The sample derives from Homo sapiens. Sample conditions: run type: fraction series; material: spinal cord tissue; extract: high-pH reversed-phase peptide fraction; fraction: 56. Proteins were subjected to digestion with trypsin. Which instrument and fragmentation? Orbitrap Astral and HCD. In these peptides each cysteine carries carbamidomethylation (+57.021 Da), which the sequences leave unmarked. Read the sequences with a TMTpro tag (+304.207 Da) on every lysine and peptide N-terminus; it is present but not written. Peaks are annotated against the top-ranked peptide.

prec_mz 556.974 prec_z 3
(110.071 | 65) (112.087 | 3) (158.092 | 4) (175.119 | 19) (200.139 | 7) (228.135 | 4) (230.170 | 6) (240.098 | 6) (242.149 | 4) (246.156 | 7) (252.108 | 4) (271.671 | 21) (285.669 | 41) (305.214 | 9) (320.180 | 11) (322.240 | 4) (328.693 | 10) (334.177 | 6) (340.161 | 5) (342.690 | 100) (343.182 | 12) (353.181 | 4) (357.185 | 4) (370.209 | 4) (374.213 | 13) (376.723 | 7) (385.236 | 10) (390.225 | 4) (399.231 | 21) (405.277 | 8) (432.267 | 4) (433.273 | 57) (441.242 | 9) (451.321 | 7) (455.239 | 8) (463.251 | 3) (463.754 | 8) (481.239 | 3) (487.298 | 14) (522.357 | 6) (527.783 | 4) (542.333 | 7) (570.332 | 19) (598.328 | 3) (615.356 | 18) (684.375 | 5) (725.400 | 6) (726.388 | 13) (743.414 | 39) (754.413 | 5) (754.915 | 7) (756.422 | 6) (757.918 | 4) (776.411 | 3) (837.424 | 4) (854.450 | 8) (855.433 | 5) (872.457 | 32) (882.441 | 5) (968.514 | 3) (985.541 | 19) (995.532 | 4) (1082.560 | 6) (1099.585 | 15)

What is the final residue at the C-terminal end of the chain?
Arginine [R].

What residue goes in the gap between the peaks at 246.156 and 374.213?
The gap amounts to 128.057; the matching residue is glutamine (Q) at residue mass 128.059.

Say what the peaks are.
- 175.119: y1
- 246.156: y2
- 374.213: y3
- 487.298: y4
- 615.356: y5
- 743.414: y6
- 872.457: y7
- 985.541: y8
- 1099.585: y9
- 433.273: b1
- 570.332: b2
- 285.669: b2++
- 684.375: b3
- 342.690: b3++
- 399.231: b4++
- 463.754: b5++
- 527.783: b6++
- 158.092: y1-NH3
- 357.185: y3-NH3
- 598.328: y5-NH3
- 726.388: y6-NH3
- 854.450: y7-H2O
- 855.433: y7-NH3
- 968.514: y8-NH3
- 1082.560: y9-NH3
- 334.177: b3-NH3++
- 390.225: b4-H2O++
- 455.239: b5-NH3++
- 405.277: a1
- 542.333: a2
- 200.139: int. NL-CO
- 228.135: int. NL
- 242.149: int. QI
- 252.108: int. HN
- 370.209: int. QQI
- 441.242: int. QIQA
- 110.071: H immonium
- 112.087: R-NH3 immonium
- 305.214: intact tag

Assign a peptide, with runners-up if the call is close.
1. QHNLEQQIQAR - very strong

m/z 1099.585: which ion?
Ion y9 is the peak at m/z 1099.585: the last 9 residues (NLEQQIQAR), charge 1+.

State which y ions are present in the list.
y1, y2, y3, y4, y5, y6, y7, y8 and y9.

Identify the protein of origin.
Spectrin alpha chain, non-erythrocytic 1 (SPTAN1, Q13813), residues 2305 to 2315.

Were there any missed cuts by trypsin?
None were missed.